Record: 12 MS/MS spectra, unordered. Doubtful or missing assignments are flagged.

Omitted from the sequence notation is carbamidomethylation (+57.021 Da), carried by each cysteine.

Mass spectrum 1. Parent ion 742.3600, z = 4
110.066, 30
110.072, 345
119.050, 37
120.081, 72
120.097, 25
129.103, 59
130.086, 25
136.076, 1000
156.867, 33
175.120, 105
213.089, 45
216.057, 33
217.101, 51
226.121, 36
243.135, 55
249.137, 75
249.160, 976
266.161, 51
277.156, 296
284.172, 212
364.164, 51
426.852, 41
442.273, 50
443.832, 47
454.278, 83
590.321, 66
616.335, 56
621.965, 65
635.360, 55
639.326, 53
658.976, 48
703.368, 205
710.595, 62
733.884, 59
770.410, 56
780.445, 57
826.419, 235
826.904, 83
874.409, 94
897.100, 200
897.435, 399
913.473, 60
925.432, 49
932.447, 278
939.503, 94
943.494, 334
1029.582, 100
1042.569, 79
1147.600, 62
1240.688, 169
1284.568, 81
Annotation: imm(H) 110.072, imm(F) 120.081, y1-H2O 129.103, y1-NH3 130.086, imm(Y) 136.076, int PD 213.089, a2 249.160, y2-H2O 266.161, b2 277.156, y2 284.172, int PEH 364.164, y4 454.278, y11 2+ 590.321, y17 3+ 621.965, y13 2+ 703.368, y25 3+ 897.435, y17 2+ 932.447, y9 943.494, y10 1042.569
Assignment: YIAN[+0.9840]LGHGLYPDMDPEHVGAFVDAVHK 50%; YIANLGHGLYPDMDPEHVGAFVDAVHK as its M+1 isotope 40%
Protein: Uroporphyrinogen decarboxylase (UROD, P06132)
Organism: Homo sapiens

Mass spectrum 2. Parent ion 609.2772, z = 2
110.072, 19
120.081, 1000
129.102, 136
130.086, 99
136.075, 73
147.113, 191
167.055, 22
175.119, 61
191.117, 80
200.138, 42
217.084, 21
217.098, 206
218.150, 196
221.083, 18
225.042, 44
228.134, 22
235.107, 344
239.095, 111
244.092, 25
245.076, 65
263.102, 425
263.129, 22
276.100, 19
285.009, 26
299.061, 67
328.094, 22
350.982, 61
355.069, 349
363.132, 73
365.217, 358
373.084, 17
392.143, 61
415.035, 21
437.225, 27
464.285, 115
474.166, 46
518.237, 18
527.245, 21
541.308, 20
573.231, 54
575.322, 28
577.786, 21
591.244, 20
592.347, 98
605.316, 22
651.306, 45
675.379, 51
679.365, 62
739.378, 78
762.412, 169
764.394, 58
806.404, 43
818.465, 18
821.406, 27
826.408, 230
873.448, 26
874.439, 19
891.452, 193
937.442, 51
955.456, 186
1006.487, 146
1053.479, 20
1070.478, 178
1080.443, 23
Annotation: imm(F) 120.081, y1-H2O 129.102, y1-NH3 130.086, y1 147.113, y2-H2O 200.138, int ES 217.084, y2 218.150, int QV 228.134, a2 235.107, int DE 245.076, b2 263.102, int M[+15.9949]Q 276.100, int SM[+15.9949]Q 363.132, y3 365.217, b3 392.143, y4 464.285, y5-NH3 575.322, y5 592.347, y6-CH4SO 675.379, y6 739.378, y7-CH4SO 762.412, y7 826.408, y8-CH4SO 891.452, y8-H2O 937.442, y8 955.456, y9-CH4SO 1006.487, y9 1070.478
Assignment: FDESM[+15.9949]QVFAK 99%
Precursor error: -2.9 ppm
Protein: Vam6/Vps39-like protein (VPS39, Q96JC1)
Organism: Homo sapiens
Stretches of unproven order: none

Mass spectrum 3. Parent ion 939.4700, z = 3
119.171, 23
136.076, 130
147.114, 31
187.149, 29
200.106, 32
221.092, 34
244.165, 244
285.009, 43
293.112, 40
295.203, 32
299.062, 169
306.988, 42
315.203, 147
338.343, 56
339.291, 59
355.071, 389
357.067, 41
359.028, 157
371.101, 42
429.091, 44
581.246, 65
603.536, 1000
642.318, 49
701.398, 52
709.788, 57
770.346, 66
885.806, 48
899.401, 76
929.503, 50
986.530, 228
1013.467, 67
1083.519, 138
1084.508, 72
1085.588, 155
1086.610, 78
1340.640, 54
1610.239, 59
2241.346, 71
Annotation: imm(Y) 136.076, y1 147.114, y2 244.165, y3 315.203, y6 701.398, b7 770.346, b8 899.401, y8 929.503, y9 986.530, b10 1083.519, y10 1085.588
Assignment: DGHFALEELAQAGYEVVGLDWTVAPK as its M+1 isotope 85%
Protein: Uroporphyrinogen decarboxylase (UROD, P06132)
Organism: Homo sapiens
Stretches of unproven order: D1-E7, L9-A10, Q11-V16, L19-D20, W21-V23

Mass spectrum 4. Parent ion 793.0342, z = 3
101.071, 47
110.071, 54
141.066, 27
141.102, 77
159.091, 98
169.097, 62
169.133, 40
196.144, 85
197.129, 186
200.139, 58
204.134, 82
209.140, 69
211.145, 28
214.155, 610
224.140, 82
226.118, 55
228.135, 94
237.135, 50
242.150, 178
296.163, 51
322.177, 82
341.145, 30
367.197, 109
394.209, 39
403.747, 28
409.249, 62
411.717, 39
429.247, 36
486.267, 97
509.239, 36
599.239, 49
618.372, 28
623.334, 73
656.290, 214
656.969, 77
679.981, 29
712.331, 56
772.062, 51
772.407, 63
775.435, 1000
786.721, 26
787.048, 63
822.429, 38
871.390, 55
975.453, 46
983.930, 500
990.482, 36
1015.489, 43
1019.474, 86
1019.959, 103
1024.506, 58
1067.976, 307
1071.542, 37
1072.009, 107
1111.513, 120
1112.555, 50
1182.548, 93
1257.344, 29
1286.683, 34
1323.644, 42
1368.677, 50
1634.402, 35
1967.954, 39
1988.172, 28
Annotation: a1 101.071, imm(H) 110.071, int PA-CO 141.102, imm(W) 159.091, int PA 169.097, y2 204.134, int LP 211.145, a2 214.155, b2-H2O 224.140, int PQ 226.118, b2 242.150, b3-NH3 322.177, int PQD 341.145, int PAPQ 394.209, y8 2+ 411.717, y4 429.247, y5 486.267, int PAPQD 509.239, y6 623.334, y8 822.429, y18 2+ 983.930, y20 2+ 1067.976, y11 1111.513, y12 1182.548
Assignment: QLPAPQDEEWASSDAQHGPQGK as its M+1 isotope 90%
Protein: Protein AHNAK2 (AHNAK2, Q8IVF2)
Organism: Homo sapiens
Stretches of unproven order: Q1-L2, P3-A4, P5-W10, S12-D14, A15-Q16, P19-Q20, G21-K22

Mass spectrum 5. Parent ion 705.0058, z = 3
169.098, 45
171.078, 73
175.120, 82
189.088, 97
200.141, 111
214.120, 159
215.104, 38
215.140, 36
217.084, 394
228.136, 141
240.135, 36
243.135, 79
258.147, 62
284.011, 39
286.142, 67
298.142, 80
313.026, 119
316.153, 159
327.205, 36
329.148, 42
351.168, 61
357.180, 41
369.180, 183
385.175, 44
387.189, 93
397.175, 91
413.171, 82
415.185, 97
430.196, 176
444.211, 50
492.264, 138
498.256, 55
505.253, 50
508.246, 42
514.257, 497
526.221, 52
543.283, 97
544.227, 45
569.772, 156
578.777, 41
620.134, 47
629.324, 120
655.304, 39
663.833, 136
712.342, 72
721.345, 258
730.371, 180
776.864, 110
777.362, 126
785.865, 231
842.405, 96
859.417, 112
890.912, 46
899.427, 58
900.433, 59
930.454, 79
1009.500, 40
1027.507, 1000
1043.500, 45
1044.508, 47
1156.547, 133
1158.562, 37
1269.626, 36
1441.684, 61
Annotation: int PA 169.098, y1 175.120, a2 189.088, int NL-CO 200.141, int VN 214.120, int DV 215.104, int LE-CO 215.140, b2 217.084, int NL 228.136, int LE 243.135, int N[+0.9840]GL 286.142, b3-H2O 298.142, b3 316.153, int VNL 327.205, int DVN 329.148, y6-NH3 2+ 357.180, b4-NH3 413.171, int LEN[+0.9840]G 415.185, b4 430.196, y4 492.264, y9-H2O 2+ 505.253, y9 2+ 514.257, b5 543.283, y10-H2O 2+ 569.772, y10 2+ 578.777, y5 629.324, b6-NH3 655.304, y12 2+ 663.833, y13-H2O 2+ 712.342, y13 2+ 721.345, y6 730.371, y14-H2O 2+ 776.864, y14-NH3 2+ 777.362, y14 2+ 785.865, y15 2+ 842.405, y7 859.417, y16-NH3 2+ 890.912, y16 2+ 899.427, y8 930.454, y9-H2O 1009.500, y9 1027.507, y10 1156.547, y11 1269.626, y13 1441.684
Assignment: TDVNLEN[+0.9840]GLEPAETHSMVR 99%
Precursor error: +7.7 ppm
Protein: Ras and Rab interactor 2 (RIN2, Q8WYP3)
Organism: Homo sapiens
Stretches of unproven order: T1-D2, S16-V18

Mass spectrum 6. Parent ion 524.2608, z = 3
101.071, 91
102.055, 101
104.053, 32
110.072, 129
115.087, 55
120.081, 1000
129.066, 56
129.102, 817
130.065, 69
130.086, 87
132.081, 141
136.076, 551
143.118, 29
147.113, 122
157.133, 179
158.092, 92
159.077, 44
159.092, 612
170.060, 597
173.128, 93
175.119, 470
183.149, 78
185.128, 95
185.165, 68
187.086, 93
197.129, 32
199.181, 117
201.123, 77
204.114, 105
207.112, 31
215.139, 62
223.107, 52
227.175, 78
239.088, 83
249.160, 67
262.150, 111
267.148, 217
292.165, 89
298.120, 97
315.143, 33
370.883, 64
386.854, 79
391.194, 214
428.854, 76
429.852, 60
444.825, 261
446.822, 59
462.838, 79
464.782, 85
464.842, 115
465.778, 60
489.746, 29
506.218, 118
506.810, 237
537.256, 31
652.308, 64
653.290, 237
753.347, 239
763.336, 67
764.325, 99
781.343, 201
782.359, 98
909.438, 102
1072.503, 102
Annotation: imm(Q) 101.071, imm(F) 120.081, imm(Y) 136.076, int AI-CO 157.133, y1-NH3 158.092, imm(W) 159.092, y1 175.119, int AI 185.128, int YK 292.165, b2-NH3 298.120, b2 315.143, y3 391.194, y4 506.218, y5 653.290, y6-H2O 763.336, y6-NH3 764.325, y6 781.343, y7 909.438, y8 1072.503
Assignment: WQAIYKQFDTDR 99%
Precursor error: +1.9 ppm
Protein: Calpain small subunit 1 (CAPNS1, P04632)
Organism: Homo sapiens
Stretches of unproven order: W1-Q2, A3-I4, T10-D11

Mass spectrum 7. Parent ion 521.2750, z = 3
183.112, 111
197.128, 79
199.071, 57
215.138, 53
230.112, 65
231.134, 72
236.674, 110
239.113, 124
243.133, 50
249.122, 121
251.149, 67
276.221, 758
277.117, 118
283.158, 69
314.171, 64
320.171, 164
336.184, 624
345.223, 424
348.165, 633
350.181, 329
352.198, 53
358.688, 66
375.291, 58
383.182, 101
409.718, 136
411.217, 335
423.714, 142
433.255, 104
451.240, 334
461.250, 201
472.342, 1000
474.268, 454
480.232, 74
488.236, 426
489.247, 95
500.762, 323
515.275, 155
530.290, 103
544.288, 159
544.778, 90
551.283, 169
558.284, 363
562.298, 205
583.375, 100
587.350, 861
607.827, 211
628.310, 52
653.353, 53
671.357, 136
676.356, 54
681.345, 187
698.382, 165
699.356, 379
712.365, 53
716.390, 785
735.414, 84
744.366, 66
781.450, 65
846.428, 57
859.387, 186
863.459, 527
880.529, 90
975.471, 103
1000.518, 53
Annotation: a2 183.112, int LT-H2O 197.128, int LT 215.138, int TH 239.113, int EL 243.133, int FE-CO 249.122, int HL 251.149, int FE 277.117, a3 320.171, y3 345.223, b3 348.165, b6 2+ 350.181, int HLT 352.198, b7 2+ 423.714, a4 433.255, y11 3+ 451.240, b4 461.250, y4 474.268, b8 2+ 488.236, y8 2+ 500.762, prec-H2O 3+ 515.275, b5-H2O 544.288, b9 2+ 544.778, y9 2+ 551.283, b5 562.298, y5 587.350, y10 2+ 607.827, a6 671.357, y11 2+ 676.356, b6-H2O 681.345, y6-H2O 698.382, b6 699.356, y6 716.390, b7 846.428, y7 863.459, b8 975.471, y8 1000.518
Assignment: [-17.0265]-QVHLTHFELEGLR 99%
Precursor error: -1.1 ppm
Protein: Lysine-specific demethylase 2A (KDM2A, Q9Y2K7)
Organism: Homo sapiens
Stretches of unproven order: Q1-V2, G11-R13

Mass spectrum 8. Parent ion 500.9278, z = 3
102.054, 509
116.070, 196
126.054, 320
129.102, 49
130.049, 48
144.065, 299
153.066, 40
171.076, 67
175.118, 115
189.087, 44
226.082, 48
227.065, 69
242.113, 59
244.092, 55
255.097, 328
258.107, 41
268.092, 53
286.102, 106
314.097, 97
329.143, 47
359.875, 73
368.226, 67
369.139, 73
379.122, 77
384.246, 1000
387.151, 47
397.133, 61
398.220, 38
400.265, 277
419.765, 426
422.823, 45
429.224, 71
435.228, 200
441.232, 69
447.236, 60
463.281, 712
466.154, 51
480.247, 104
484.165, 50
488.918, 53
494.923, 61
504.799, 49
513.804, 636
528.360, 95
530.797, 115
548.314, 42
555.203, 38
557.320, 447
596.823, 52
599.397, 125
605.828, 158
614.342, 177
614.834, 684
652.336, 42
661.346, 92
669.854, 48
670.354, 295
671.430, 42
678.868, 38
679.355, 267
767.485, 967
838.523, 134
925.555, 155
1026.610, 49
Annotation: imm(E) 102.054, int ST-H2O 171.076, y1 175.118, int ST 189.087, int EN-H2O 226.082, int EN 244.092, int PAAK 368.226, y7 2+ 384.246, y3 400.265, y8 2+ 419.765, y9 2+ 463.281, prec-H2O 3+ 494.923, y10-H2O 2+ 504.799, y10 2+ 513.804, y4 528.360, y11-H2O 2+ 548.314, y11 2+ 557.320, y5 599.397, y12-NH3 2+ 605.828, y12 2+ 614.342, y13-H2O 2+ 669.854, y13-NH3 2+ 670.354, y13 2+ 678.868, y7 767.485, y8 838.523, y9 925.555, y10 1026.610
Assignment: [+43.0058]-TENSTSAPAAKPKR 99%
Precursor error: -5.1 ppm
Protein: Histone H1.0 (H1-0, P07305)
Organism: Homo sapiens
Stretches of unproven order: P8-A9, P12-K13

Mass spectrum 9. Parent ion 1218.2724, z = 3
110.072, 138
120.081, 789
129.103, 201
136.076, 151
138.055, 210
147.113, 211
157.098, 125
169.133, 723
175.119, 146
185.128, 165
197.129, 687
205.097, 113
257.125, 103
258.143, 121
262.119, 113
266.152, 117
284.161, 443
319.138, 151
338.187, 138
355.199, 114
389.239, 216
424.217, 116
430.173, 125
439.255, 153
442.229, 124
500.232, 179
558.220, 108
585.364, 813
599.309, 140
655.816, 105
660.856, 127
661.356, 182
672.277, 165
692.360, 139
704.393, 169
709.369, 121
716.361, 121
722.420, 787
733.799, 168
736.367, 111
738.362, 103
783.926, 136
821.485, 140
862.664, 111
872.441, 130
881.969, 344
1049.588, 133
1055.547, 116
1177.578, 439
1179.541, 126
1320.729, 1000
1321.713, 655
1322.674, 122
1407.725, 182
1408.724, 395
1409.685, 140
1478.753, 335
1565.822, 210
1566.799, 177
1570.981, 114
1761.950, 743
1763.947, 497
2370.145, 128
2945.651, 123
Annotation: imm(H) 110.072, imm(F) 120.081, y1-H2O 129.103, y1 147.113, y2-H2O 258.143, int PVS-H2O 266.152, int PVS 284.161, int GFN 319.138, int PVSA 355.199, y3 389.239, b5-NH3 430.173, int PVLE 439.255, int PVSAS 442.229, int PSSVE 500.232, b6-NH3 558.220, y5 585.364, y12 2+ 660.856, y12 2+ isotope 661.356, b7-NH3 672.277, y6 722.420, y7 821.485, y9 1049.588, y12 1320.729, y13 1407.725, y15 1565.822, y17 1761.950
Assignment: GAGFNQNN[+0.9840]GAGSENFGLGVVPVSASPSSVEVHPVLEK 60%; GAGFNQN[+0.9840]NGAGSENFGLGVVPVSASPSSVEVHPVLEK 10%; GAGFNQNNGAGSEN[+0.9840]FGLGVVPVSASPSSVEVHPVLEK 5%; GAGFN[+0.9840]QNNGAGSENFGLGVVPVSASPSSVEVHPVLEK 5%
Protein: YTH domain-containing family protein 3 (YTHDF3, Q7Z739)
Organism: Homo sapiens

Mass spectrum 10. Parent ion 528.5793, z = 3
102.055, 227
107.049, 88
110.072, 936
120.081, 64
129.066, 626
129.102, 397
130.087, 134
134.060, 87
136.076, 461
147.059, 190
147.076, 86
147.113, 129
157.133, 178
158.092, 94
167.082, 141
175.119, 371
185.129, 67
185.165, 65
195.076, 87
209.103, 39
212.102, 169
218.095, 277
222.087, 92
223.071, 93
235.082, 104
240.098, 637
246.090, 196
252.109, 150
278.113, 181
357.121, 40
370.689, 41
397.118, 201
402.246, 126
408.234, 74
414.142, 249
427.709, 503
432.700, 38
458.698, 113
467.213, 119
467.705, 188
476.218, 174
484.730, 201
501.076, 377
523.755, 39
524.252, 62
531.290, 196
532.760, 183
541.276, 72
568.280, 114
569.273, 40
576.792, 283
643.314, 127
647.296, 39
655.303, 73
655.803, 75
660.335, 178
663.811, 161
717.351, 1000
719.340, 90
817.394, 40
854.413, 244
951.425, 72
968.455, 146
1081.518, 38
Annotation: imm(E) 102.055, imm(H) 110.072, int AL-CO 157.133, y1-NH3 158.092, y1 175.119, int AL 185.129, int NH 252.109, y3 402.246, b3-H2O 414.142, y7 2+ 427.709, y8-NH3 2+ 476.218, y8 2+ 484.730, y4 531.290, y9-NH3 2+ 532.760, y9 2+ 541.276, y10-NH3 2+ 568.280, y10 2+ 576.792, y5-NH3 643.314, y5 660.335, y6 717.351, y7 854.413, y8-NH3 951.425, y8 968.455
Assignment: [+43.0058]-EQMALNHGEEQVR 99%
Precursor error: +0.2 ppm
Protein: Bisphosphoglycerate mutase (BPGM, P07738)
Organism: Homo sapiens
Stretches of unproven order: E1-M3, Q11-V12

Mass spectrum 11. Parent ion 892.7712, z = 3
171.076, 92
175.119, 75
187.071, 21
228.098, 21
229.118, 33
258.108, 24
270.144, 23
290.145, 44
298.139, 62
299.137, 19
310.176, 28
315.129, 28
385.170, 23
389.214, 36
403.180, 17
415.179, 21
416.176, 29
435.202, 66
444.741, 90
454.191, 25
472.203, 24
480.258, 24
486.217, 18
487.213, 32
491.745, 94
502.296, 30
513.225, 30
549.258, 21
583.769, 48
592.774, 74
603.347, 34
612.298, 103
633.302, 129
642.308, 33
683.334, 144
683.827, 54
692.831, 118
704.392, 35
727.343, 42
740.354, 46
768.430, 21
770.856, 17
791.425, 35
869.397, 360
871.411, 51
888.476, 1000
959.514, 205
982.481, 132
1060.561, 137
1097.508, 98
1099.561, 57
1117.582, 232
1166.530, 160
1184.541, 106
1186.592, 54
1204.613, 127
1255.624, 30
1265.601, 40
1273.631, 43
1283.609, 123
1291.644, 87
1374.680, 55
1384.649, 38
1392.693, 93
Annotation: y1 175.119, int GE 187.071, int ID 229.118, int AGE 258.108, int TAP 270.144, y2 290.145, y3 389.214, int DSVT 403.180, int GEID 415.179, y8 2+ 444.741, y9 2+ 480.258, y4 502.296, y5 603.347, y6 704.392, y7 791.425, y8 888.476, y9 959.514, y10 1060.561, y11-H2O 1099.561, y11 1117.582, y12-H2O 1186.592, y12 1204.613, y13-H2O 1273.631, y13 1291.644, y14-H2O 1374.680, y14 1392.693
Assignment: [+42.0106]-EINDVAGEIDSVTSSGTAPSTTLVDR 90%
Precursor error: +5.4 ppm
Protein: Cep170-like protein (CEP170P1, Q96L14)
Organism: Homo sapiens
Stretches of unproven order: E1-V12

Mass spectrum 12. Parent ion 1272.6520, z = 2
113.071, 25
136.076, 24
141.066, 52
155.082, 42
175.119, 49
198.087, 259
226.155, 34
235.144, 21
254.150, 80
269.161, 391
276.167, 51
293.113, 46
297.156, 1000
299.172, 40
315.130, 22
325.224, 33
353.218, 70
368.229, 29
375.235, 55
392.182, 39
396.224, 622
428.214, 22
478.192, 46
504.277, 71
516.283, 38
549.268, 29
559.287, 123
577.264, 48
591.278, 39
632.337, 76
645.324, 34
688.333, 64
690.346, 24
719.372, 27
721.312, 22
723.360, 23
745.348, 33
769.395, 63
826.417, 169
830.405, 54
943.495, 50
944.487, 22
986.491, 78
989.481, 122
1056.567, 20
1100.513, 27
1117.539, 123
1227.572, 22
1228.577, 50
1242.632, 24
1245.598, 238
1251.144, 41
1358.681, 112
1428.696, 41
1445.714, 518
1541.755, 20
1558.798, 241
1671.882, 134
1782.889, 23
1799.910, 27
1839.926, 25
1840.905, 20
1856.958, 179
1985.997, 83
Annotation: a1 113.071, imm(Y) 136.076, b1 141.066, y1 175.119, b2 198.087, a3 269.161, y2 276.167, int YE 293.113, b3 297.156, int GQL 299.172, int EGQ 315.130, a4 368.229, y3 375.235, int VYE 392.182, b4 396.224, int EGQL 428.214, int YEGQ 478.192, y4 504.277, b5 559.287, y5 632.337, b6 688.333, y12 2+ 723.360, b7 745.348, y6 769.395, y7 826.417, b9 986.491, y8 989.481, y9-NH3 1100.513, y9 1117.539, y10-NH3 1228.577, y10 1245.598, y11 1358.681, y12-NH3 1428.696, y12 1445.714, y13 1558.798, y14 1671.882, y16-NH3 1839.926, y16 1856.958, y17 1985.997
Assignment: [+43.0058]-PGVVYEGQLISIQQYGHQEVTR 99%
Precursor error: +4.9 ppm
Protein: Fibronectin (FN1, P02751)
Organism: Homo sapiens
Stretches of unproven order: none

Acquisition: Sampled organism(s): Homo sapiens. Enzyme: trypsin. For these spectra the fragmentation method was HCD.